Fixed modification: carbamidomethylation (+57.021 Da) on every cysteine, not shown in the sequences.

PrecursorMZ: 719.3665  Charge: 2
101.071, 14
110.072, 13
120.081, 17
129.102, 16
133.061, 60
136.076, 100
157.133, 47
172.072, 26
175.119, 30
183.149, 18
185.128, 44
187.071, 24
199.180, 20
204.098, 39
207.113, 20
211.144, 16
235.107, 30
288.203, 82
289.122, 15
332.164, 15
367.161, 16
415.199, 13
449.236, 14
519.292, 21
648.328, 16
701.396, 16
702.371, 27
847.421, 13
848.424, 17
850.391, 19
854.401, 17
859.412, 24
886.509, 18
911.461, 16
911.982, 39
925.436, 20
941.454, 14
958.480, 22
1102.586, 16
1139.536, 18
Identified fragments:
mz,ion
850.391,y9
129.102,y1-H2O
859.412,b8-NH3
120.081,Imm-F
Assignment: VLDFISNSEATGGK
Assignment confidence: 60%

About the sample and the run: The digesting enzyme was trypsin. Ion dissociation was performed by HCD.